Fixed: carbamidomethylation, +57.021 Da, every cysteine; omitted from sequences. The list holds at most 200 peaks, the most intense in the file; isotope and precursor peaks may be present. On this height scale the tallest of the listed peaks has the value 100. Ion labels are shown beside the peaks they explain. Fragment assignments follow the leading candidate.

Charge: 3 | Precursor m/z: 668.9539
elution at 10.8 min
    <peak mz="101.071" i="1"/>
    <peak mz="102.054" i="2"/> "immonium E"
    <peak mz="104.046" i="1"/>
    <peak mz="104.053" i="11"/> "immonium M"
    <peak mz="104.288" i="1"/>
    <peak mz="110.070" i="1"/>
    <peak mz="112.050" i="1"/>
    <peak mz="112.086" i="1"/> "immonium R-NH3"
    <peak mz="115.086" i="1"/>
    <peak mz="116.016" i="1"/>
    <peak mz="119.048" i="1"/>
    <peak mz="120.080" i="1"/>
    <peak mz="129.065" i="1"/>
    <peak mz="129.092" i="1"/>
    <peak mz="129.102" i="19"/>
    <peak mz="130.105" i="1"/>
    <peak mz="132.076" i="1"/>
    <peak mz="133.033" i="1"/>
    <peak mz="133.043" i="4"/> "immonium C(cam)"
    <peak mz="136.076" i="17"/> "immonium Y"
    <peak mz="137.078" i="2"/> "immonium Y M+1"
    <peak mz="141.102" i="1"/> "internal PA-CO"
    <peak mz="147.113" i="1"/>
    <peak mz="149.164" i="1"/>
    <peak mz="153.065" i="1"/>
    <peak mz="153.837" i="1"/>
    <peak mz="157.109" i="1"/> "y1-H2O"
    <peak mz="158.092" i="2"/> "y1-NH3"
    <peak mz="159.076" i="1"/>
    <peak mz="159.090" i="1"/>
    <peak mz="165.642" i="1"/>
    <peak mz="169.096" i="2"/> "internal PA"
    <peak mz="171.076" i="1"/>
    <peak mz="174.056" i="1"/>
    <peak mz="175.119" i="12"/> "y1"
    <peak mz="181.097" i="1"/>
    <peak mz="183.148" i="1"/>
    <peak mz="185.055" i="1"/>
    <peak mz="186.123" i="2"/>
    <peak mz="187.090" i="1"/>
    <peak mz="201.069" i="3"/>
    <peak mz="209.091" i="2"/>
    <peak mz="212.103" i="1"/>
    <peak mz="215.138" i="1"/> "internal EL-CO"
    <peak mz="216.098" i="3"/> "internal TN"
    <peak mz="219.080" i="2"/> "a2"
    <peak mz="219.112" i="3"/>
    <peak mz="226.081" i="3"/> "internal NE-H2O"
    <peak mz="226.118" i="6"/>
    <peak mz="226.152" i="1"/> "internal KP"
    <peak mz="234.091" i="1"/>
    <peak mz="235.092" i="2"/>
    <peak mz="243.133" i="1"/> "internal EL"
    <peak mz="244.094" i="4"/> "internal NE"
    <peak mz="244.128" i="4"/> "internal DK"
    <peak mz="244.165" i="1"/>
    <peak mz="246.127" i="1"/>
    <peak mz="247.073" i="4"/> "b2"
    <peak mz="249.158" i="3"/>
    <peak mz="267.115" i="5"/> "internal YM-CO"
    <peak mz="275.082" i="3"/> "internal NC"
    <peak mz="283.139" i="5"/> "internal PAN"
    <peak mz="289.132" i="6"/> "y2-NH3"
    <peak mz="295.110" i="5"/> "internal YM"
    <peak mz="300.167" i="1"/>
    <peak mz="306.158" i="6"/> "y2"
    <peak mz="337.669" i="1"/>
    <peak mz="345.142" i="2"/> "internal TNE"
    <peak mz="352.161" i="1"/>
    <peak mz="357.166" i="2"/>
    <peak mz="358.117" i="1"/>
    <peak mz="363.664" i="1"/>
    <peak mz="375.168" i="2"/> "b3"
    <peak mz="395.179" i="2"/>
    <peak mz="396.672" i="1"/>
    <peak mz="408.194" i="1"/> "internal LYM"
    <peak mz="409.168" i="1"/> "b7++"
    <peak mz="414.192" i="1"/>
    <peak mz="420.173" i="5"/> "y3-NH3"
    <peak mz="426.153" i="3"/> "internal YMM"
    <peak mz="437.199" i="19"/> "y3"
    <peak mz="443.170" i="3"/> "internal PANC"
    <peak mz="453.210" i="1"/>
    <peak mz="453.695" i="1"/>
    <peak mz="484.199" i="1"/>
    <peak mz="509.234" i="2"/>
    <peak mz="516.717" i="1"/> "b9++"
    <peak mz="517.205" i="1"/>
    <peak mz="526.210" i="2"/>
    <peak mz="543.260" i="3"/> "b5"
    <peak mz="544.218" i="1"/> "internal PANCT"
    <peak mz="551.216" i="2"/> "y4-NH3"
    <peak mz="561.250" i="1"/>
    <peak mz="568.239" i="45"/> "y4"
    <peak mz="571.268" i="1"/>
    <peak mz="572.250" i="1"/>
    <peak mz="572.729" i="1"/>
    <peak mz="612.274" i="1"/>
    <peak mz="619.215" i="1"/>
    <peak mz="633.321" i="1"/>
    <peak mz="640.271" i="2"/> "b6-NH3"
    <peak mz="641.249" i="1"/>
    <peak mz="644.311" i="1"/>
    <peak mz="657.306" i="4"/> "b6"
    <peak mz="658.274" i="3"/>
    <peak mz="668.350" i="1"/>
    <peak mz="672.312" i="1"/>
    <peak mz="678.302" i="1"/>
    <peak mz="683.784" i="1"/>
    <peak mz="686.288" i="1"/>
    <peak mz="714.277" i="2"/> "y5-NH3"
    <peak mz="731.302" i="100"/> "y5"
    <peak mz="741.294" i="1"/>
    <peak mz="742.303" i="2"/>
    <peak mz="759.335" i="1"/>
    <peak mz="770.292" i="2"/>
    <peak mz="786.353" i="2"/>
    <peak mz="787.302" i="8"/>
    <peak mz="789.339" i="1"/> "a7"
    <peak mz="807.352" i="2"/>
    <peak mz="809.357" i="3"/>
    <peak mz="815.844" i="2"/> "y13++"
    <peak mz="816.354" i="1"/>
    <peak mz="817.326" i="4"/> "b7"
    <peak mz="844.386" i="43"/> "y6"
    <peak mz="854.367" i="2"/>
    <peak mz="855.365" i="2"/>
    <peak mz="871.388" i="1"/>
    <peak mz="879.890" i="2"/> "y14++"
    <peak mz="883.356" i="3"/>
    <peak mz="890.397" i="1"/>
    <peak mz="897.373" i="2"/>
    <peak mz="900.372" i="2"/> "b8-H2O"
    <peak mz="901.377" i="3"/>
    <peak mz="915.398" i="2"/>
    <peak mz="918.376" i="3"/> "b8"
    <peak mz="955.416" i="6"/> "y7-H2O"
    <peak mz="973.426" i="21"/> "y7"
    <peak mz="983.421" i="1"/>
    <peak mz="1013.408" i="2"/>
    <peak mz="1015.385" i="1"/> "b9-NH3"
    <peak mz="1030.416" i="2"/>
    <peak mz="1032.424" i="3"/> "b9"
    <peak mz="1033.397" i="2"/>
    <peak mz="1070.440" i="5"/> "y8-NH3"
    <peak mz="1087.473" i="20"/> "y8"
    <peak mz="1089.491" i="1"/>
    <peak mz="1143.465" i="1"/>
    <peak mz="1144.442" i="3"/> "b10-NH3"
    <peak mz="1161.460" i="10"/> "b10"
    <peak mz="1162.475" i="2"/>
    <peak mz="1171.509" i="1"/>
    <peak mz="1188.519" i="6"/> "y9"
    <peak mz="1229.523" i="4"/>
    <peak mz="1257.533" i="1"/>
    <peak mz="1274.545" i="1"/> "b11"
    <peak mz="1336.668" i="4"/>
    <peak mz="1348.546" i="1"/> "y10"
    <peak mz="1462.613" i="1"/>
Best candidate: MDKPANCTNELYMMMR (99%)
PTMs: only the fixed ones
Theoretical neutral mass: 2003.8396 Da
Error: +0.2 ppm
Matched intensity: 73%
Bond coverage: 13 of 15
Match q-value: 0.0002

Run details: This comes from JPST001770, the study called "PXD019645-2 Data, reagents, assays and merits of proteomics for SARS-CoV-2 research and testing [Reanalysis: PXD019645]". The peptides result from digestion with trypsin. For these measurements the instrument was Orbitrap Fusion Lumos.